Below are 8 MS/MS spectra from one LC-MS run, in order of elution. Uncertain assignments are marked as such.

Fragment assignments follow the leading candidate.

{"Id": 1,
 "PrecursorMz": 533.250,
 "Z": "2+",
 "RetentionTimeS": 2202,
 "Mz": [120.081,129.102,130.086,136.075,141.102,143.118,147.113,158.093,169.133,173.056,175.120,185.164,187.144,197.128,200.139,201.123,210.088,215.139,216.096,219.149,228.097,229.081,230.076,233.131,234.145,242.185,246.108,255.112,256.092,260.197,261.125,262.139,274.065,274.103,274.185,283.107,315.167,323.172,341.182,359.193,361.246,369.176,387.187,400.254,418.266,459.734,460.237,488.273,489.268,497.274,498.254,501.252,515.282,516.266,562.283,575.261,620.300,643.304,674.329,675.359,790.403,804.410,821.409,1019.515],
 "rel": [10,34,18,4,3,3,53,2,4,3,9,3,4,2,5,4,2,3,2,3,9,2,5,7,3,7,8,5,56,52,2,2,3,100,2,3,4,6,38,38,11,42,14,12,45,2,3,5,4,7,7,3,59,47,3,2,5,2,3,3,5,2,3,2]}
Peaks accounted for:
mz,ion
147.113,y1
262.139,y2
359.193,y3
460.237,y4
575.261,y5
674.329,y6
821.409,y7
459.734,y8 2+
129.102,y1-H2O
130.086,y1-NH3
341.182,y3-H2O
643.304,b6-CH4SO
501.252,precursor-CH4SO 2+
120.081,immonium F
Rank 1: M(ox)PFVDTPDK - confident
Calculated mass: 1064.4848 Da | Share of listed intensity explained: 26% | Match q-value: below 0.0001 | Precursor neutral mass: 1064.485 Da

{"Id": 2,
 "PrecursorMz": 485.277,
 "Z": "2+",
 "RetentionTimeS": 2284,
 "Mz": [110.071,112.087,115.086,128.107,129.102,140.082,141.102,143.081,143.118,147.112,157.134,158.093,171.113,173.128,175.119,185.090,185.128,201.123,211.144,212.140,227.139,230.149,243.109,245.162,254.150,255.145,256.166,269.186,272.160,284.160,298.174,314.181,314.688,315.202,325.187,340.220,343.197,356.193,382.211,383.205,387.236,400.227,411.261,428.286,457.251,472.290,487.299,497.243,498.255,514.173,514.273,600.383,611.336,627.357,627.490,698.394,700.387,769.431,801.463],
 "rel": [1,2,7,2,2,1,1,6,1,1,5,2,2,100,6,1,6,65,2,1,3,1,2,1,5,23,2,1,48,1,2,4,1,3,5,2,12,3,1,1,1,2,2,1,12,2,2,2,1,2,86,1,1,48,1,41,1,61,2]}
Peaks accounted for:
mz,ion
175.119,y1
400.227,y3
457.251,y4
514.273,y5
627.357,y6
314.181,y6 2+
769.431,y8
201.123,b2
272.160,b3
343.197,b4
158.093,y1-NH3
255.145,y2-NH3
383.205,y3-NH3
497.243,y5-NH3
254.150,b3-H2O
325.187,b4-H2O
173.128,a2
315.202,a4
115.086,internal AA-CO
143.081,internal AA
143.118,internal LG-CO
157.134,internal LA-CO
171.113,internal LG
185.128,internal LA
243.109,internal GGQ
256.166,internal LAA
356.193,internal LGGQ
112.087,immonium R-NH3
Rank 1: SLAALGGQPR - confident
Calculated mass: 968.5403 Da | Share of listed intensity explained: 86% | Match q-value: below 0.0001 | Precursor neutral mass: 968.539 Da

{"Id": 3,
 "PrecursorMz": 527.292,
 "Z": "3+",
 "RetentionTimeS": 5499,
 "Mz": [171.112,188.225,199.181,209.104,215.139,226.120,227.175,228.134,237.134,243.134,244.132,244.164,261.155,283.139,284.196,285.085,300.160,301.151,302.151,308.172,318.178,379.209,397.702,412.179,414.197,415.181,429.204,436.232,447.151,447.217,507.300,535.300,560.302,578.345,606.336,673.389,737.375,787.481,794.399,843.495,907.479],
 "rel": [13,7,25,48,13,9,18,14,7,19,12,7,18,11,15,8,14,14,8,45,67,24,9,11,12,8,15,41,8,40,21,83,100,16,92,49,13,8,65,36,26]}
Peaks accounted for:
mz,ion
261.155,y2
318.178,y3
447.217,y4
560.302,y5
673.389,y6
843.495,y8
209.104,b2
308.172,b3
379.209,b4
436.232,b5
535.300,b6
606.336,b7
737.375,b8
794.399,b9
397.702,b9 2+
907.479,b10
244.132,y2-NH3
301.151,y3-NH3
429.204,y4-H2O
507.300,a6
578.345,a7
171.112,internal VA
199.181,internal LI-CO
215.139,internal LE-CO
227.175,internal LI
228.134,internal VAG
237.134,internal HV
243.134,internal LE
284.196,internal GLI
302.151,internal VAM
414.197,internal LEGN
Rank 1: AHVAGVAMGLILEGNK - confident
Calculated mass: 1578.8552 Da | Share of listed intensity explained: 91% | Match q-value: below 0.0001 | Precursor neutral mass: 1578.854 Da

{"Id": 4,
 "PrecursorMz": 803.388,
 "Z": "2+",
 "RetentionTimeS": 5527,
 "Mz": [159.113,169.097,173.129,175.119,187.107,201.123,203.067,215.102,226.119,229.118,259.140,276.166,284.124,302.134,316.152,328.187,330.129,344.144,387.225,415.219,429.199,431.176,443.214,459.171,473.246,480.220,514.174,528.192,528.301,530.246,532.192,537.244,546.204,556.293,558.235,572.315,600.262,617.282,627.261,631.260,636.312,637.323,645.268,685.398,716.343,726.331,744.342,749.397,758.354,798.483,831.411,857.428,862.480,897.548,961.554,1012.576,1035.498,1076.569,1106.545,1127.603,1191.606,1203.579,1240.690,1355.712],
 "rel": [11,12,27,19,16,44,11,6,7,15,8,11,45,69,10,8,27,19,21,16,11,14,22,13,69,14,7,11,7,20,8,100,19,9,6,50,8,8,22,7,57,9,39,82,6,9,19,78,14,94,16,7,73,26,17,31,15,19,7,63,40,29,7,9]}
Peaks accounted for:
mz,ion
175.119,y1
831.411,y7
1035.498,y9
1106.545,y10
1203.579,y11
201.123,b2
173.129,a2
Rank 1: SLSDPAGFWAEQAAR - probable
Calculated mass: 1604.7583 Da | Share of listed intensity explained: 10% | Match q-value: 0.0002 | Precursor neutral mass: 1604.761 Da
Likely interfering peptide: VSDIDDVILVGGM(ox)TR/2 at m/z 803.41, with b2 187.107, y2 276.166, b3 302.134, b4 415.219, y4 480.220, b5 530.246, y5 537.244, y6 636.312, b6 645.268, b7 744.342, y7 749.397, b8 857.428, y8 862.480, y9 961.554, y10 1076.569, y11 1191.606

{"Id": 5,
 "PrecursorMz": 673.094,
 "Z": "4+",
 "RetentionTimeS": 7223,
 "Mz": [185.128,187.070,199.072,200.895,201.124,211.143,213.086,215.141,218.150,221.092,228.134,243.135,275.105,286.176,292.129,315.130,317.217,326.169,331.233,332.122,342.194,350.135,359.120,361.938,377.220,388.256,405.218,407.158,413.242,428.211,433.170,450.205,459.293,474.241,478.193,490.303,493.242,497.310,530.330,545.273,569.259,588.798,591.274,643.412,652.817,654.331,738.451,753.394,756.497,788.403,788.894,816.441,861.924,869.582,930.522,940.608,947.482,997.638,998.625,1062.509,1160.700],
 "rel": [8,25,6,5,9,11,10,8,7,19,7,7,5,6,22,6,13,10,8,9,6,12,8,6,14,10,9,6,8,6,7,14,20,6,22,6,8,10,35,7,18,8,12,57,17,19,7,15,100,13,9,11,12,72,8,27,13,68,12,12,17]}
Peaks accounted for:
mz,ion
654.331,y5
753.394,y6
947.482,y8
474.241,y8 2+
1062.509,y9
652.817,y11 2+
788.403,y14 2+
861.924,y15 2+
286.176,b3
Rank 1: TALPIDQDLFGTIEIDGHVHENVR - probable
Calculated mass: 2688.3507 Da | Share of listed intensity explained: 12% | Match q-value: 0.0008 | Precursor neutral mass: 2688.347 Da
Likely interfering peptide: GEYGAIILAAAGLK/2 at m/z 673.89, with b2 187.070, y3 317.217, b3 350.135, y4 388.256, b4 407.158, y5 459.293, b5 478.193, y6 530.330, b6 591.274, y7 643.412, y8 756.497, y9 869.582, y11 997.638, y12 1160.700

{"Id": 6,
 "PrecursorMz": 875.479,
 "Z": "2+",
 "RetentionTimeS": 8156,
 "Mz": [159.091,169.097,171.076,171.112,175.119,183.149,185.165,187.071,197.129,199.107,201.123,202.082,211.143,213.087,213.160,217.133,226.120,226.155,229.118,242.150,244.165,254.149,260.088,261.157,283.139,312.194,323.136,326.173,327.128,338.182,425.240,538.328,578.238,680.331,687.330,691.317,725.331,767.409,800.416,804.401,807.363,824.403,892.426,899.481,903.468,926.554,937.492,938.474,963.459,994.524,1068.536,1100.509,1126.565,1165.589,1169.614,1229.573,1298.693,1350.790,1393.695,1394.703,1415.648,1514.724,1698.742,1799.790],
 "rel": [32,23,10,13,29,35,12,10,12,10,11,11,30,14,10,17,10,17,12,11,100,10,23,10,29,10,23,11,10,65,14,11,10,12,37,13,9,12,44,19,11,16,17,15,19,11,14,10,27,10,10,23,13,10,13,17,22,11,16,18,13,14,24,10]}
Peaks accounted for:
mz,ion
244.165,y2
926.554,y8
1350.790,y12
725.331,b6
824.403,b7
937.492,b8
1165.589,b10
1393.695,b12
226.155,y2-H2O
807.363,b7-NH3
1394.703,b12 13C
Rank 1: (pyro)-QC(cam)KPDLVILDLDIPK - confident
Calculated mass: 1748.9383 Da | Share of listed intensity explained: 20% | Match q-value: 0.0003 | Precursor neutral mass: 1748.943 Da

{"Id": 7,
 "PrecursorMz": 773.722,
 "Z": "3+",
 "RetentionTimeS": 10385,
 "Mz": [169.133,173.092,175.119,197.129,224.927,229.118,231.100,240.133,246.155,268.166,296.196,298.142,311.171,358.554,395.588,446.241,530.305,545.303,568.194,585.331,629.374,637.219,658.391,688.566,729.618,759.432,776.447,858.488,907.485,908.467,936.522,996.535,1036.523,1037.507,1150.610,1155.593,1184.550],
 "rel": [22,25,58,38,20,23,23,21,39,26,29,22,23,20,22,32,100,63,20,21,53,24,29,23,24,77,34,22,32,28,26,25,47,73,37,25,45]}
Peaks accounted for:
mz,ion
175.119,y1
246.155,y2
530.305,y6
629.374,y7
776.447,y8
907.485,y9
1036.523,y10
197.129,b2
1037.507,b10
1184.550,b11
169.133,a2
229.118,internal VE
Rank 1: VPFFSISGSDFVEMFVGVGAAR - probable
Calculated mass: 2318.1405 Da | Share of listed intensity explained: 44% | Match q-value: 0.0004 | Precursor neutral mass: 2318.144 Da
Likely interfering peptide: TAPVSGVQSLLDYEVTLVAEAR/3 at m/z 773.41, with b2 173.092, y5 545.303, y6 658.391, y7 759.432, y10 1150.610

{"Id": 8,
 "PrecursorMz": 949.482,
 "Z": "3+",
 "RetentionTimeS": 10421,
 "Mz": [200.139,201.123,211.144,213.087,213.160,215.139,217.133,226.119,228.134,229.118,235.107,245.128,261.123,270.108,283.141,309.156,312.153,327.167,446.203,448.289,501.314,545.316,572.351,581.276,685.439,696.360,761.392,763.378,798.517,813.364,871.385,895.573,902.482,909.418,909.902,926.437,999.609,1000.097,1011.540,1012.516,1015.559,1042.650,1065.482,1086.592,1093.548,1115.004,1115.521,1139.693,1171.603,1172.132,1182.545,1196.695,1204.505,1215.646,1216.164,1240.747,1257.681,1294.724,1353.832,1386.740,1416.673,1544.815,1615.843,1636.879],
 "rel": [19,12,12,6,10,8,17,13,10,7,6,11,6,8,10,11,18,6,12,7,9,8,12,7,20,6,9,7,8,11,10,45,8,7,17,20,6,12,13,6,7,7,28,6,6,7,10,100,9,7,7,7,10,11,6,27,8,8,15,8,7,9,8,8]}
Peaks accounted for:
mz,ion
902.482,y7
1015.559,y8
1257.681,y10
1386.740,y11
1544.815,y13
1615.843,y14
1012.516,y18-H2O 2+
Rank 1: GDSFEVIGPDLTASAEELLNYVLTHR - possible; or NITDYGAFVDLGGIDGLLHITDLAWR with an M+1 precursor - unlikely
Precursor neutral mass: 2845.424 Da

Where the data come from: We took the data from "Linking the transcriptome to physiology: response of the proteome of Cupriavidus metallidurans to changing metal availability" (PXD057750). The sample was sourced from Cupriavidus metallidurans CH34. Sample details: medium: Tris-buffered mineral salt medium with sodium gluconate. Proteins were cut into peptides with trypsin. Instrument = Orbitrap Exploris 480; fragmentation = HCD.